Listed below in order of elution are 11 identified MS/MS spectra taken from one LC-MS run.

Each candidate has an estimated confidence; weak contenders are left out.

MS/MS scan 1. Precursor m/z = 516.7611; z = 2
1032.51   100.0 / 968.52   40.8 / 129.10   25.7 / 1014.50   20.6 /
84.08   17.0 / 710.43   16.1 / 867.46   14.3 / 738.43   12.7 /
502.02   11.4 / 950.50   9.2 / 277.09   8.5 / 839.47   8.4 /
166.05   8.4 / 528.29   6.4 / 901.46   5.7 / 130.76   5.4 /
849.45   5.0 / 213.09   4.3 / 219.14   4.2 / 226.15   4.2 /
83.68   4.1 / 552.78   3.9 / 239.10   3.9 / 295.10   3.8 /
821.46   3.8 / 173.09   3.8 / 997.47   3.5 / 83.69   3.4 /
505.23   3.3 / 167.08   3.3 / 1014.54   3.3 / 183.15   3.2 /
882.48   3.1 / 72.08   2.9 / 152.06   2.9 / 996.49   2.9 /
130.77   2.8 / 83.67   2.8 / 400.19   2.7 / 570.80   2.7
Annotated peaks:
precursor	1032.51
K-NH3 immonium	84.08
a6	710.43
b7	867.46
b6	738.43
y2-H2O	277.09
a7	839.47
y1	166.05
b4	528.29
y2	295.10
y4	505.23
b3	400.19
Top candidate: QRDKPIEM[+15.9949]
Probability: 99%
Alternatives: none in contention
Stretches of unproven order: Q1-D3, P5-I6

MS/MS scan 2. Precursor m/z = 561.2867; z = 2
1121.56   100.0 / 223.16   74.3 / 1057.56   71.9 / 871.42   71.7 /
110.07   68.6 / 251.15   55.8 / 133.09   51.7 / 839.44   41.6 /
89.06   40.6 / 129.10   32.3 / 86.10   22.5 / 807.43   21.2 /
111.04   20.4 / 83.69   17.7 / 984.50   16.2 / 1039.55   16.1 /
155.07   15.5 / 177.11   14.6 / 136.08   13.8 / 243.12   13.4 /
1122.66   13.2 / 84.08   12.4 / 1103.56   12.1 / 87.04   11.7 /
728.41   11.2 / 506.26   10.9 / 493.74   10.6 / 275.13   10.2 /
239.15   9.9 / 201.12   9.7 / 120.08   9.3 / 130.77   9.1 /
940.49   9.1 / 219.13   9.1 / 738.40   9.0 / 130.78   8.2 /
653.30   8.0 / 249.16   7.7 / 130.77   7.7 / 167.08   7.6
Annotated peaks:
precursor	1121.56
a2	223.16
y7	871.42
H immonium	110.07
b2	251.15
b7-CH4SO	839.44
L/I immonium	86.10
y7-CH4SO	807.43
y8	984.50
Y immonium	136.08
K-NH3 immonium	84.08
internal YDKV	506.26
b8-H2O^2	493.74
y2-H2O	201.12
b8-CH4SO	940.49
y2	219.13
b6-H2O	738.40
Top candidate: HIYDKVM[+15.9949]TV
Probability: 90%
Alternatives: none in contention
Stretches of unproven order: Y3-M7, T8-V9

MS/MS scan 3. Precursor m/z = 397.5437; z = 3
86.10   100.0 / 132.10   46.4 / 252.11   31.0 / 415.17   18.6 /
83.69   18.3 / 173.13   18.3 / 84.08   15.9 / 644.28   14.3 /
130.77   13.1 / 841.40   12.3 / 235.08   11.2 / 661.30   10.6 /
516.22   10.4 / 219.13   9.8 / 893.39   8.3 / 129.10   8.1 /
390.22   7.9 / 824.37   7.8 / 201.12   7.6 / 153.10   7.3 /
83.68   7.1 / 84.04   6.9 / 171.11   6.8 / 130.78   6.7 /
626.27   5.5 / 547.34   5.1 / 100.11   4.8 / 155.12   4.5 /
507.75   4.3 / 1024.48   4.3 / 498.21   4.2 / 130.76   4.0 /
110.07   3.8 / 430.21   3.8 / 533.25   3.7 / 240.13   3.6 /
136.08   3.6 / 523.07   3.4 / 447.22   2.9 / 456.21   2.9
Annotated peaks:
L/I immonium	86.10
y1	132.10
b2	252.11
b3	415.17
K-NH3 immonium	84.08
b5	644.28
b7-H2O	841.40
b2-NH3	235.08
b4	516.22
y2	219.13
y2-H2O	201.12
Q-NH3 immonium	84.04
b5-H2O	626.27
y5	547.34
b4-H2O	498.21
H immonium	110.07
b7^2	430.21
Y immonium	136.08
Top candidate: NHYTQKSLSL
Probability: 99%
Alternatives: none in contention
Stretches of unproven order: N1-H2, K6-S7

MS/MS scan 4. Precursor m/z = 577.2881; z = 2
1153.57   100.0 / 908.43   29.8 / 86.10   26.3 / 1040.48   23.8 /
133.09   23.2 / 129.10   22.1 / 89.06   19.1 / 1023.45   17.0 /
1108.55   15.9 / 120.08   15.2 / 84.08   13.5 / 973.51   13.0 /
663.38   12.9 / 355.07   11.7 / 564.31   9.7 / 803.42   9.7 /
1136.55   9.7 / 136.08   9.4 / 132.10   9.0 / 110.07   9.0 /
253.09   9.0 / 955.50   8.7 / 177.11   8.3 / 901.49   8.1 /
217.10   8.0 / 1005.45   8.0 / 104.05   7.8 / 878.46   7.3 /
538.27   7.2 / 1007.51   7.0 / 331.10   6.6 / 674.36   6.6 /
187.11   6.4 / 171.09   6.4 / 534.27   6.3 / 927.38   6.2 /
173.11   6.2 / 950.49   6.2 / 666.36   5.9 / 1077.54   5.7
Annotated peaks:
precursor	1153.57
b7	908.43
L/I immonium	86.10
F immonium	120.08
K-NH3 immonium	84.08
y1	132.10
b8-NH3	1005.45
M immonium	104.05
b4	534.27
Top candidate: TRFEKMDNL
Probability: 90%
Alternatives: none in contention
Stretches of unproven order: T1-E4, K5-D7
Another precursor seems to contribute: FGFHKPKMY, 2+, precursor 577.79. Ions: y4 538.27, y5 666.36, y6 803.42, y7 950.49, b8 973.51, y8 1007.51

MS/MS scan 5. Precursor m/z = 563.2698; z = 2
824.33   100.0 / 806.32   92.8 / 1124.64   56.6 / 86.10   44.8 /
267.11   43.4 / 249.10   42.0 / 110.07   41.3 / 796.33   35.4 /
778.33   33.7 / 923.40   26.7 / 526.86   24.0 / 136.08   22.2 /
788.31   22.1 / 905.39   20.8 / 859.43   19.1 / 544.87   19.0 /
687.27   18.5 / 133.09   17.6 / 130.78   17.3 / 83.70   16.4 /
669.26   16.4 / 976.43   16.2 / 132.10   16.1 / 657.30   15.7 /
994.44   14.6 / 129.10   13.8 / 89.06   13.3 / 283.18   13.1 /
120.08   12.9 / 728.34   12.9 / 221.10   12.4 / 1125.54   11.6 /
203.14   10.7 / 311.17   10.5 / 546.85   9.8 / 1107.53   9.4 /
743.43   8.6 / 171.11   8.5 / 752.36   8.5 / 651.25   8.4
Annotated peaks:
b7	824.33
b7-H2O	806.32
L/I immonium	86.10
b2	267.11
b2-H2O	249.10
H immonium	110.07
b8	923.40
b8-H2O	905.39
y8	859.43
b6	687.27
b6-H2O	669.26
b9-H2O	976.43
y1	132.10
b9	994.44
F immonium	120.08
precursor	1125.54
y2	203.14
internal VA	171.11
Top candidate: EHFDASHVAL
Probability: 99%
Alternatives: none in contention
Stretches of unproven order: E1-H2, F3-S6

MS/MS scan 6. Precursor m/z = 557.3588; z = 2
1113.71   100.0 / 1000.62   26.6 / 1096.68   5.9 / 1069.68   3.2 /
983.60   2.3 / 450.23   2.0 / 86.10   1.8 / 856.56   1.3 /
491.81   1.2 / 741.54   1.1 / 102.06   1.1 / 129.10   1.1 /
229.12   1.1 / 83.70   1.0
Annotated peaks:
precursor	1113.71
L/I immonium	86.10
y7	856.56
b8^2	491.81
y6	741.54
Top candidate: TRDKVLIRI
Probability: 90%
Alternatives: none in contention
Stretches of unproven order: T1-R2, K4-R8

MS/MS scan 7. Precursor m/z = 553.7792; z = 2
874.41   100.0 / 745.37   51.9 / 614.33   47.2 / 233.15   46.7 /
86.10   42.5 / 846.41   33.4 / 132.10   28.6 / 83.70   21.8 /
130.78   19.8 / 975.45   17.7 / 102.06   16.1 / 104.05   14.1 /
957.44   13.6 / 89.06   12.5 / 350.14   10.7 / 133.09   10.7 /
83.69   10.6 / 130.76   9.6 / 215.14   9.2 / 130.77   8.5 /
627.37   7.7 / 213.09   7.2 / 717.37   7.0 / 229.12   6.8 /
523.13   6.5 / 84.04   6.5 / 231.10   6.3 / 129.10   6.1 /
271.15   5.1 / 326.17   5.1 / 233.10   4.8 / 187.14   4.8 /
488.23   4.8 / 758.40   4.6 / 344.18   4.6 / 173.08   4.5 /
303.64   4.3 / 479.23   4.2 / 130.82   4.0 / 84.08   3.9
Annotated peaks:
b7	874.41
b6	745.37
b5	614.33
y2	233.15
L/I immonium	86.10
a7	846.41
y1	132.10
b8	975.45
E immonium	102.06
M immonium	104.05
b8-H2O	957.44
y2-H2O	215.14
internal TE-H2O	213.09
a6	717.37
E-H2O immonium	84.04
internal TE	231.10
b2	271.15
b8^2	488.23
y3-H2O	344.18
b8-H2O^2	479.23
Top candidate: NRLTEMETL
Probability: 99%
Alternatives: none in contention
Stretches of unproven order: N1-R2, L3-E5

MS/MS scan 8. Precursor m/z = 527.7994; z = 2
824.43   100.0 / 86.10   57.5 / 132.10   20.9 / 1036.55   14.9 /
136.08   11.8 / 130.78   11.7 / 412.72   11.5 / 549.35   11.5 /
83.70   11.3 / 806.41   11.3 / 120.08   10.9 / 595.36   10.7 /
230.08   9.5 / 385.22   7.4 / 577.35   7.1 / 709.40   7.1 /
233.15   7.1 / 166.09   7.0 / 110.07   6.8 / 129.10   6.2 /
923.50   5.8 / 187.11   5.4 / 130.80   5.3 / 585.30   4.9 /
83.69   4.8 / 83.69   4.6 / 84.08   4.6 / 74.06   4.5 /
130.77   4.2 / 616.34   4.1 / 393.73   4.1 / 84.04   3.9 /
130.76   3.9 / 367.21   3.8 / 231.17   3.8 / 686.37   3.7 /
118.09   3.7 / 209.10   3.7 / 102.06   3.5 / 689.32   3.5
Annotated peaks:
b7	824.43
L/I immonium	86.10
y1	132.10
b7^2	412.72
b7-H2O	806.41
b5	595.36
internal ND	230.08
b3	385.22
b5-H2O	577.35
b6	709.40
b8	923.50
E-H2O immonium	84.04
b3-H2O	367.21
y2	231.17
a1	102.06
Top candidate: ERVPINDVL
Probability: 99%
Alternatives: none in contention
Stretches of unproven order: E1-V3, P4-I5

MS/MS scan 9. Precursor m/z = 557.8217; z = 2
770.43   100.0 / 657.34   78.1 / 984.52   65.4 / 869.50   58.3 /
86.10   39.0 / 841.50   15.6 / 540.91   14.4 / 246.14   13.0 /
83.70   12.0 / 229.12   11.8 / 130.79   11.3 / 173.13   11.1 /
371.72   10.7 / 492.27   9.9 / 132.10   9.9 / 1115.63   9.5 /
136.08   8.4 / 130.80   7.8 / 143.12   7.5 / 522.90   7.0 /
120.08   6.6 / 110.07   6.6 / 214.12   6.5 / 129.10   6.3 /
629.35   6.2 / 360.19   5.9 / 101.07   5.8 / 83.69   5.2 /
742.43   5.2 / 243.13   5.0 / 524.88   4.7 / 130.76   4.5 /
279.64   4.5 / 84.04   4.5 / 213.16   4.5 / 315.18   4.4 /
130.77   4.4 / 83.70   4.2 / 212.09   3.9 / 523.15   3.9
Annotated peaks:
b6	770.43
b5	657.34
b7	869.50
L/I immonium	86.10
a7	841.50
y2	246.14
y2-NH3	229.12
b8^2	492.27
y1	132.10
Y immonium	136.08
H immonium	110.07
internal VN	214.12
a5	629.35
a6	742.43
b4^2	279.64
internal VL	213.16
Top candidate: TRYHVLVNL
Probability: 99%
Alternatives: none in contention
Stretches of unproven order: T1-H4

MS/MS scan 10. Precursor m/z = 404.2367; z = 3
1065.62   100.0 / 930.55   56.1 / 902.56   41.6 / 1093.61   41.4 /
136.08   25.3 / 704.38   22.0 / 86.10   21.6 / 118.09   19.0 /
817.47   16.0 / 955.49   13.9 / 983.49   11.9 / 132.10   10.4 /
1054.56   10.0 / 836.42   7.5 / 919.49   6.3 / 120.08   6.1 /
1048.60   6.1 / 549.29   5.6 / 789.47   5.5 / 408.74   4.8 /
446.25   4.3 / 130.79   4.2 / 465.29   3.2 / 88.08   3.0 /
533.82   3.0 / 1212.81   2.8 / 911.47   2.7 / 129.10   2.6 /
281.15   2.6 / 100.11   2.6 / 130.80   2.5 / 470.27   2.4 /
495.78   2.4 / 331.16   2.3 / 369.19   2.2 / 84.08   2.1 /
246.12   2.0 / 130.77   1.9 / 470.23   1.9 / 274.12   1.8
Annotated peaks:
a8	1065.62
b7	930.55
a7	902.56
b8	1093.61
Y immonium	136.08
b5	704.38
L/I immonium	86.10
y1	118.09
b6	817.47
b2-NH3^2	120.08
a6	789.47
y2	281.15
Top candidate: RVYERLLYV
Probability: 95%
Alternatives: none in contention
Stretches of unproven order: R1-R5

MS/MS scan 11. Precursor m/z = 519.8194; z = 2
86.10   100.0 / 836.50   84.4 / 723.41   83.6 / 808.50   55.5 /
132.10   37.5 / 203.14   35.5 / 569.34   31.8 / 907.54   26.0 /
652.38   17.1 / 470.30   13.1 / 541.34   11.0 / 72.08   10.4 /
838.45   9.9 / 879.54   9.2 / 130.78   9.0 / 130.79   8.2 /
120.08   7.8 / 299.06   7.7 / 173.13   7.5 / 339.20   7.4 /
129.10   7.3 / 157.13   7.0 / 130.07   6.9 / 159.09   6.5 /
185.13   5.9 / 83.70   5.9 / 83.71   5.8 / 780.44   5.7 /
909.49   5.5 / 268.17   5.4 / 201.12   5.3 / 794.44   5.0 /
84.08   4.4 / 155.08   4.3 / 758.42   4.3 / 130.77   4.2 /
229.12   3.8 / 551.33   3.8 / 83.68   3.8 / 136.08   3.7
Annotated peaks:
L/I immonium	86.10
b8	836.50
b7	723.41
a8	808.50
y1	132.10
y2	203.14
b5	569.34
b9	907.54
y5	470.30
a5	541.34
a9	879.54
internal PGLA	339.20
y2-H2O	185.13
internal GLP	268.17
internal PG	155.08
b5-H2O	551.33
Top candidate: ERLGLPGLAL
Probability: 90%
Alternatives: none in contention
Stretches of unproven order: E1-L5, P6-G7

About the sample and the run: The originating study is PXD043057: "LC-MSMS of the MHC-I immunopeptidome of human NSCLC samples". The sample material stems from Homo sapiens. Sample conditions: material: lung tumor tissue; clinical group: non-small cell lung carcinoma; extract: MHC class I immunoprecipitation (W6/32), eluted peptides. A protease was not used on the sample before the peptides were measured. Tandem mass spectra were obtained on orbitrap.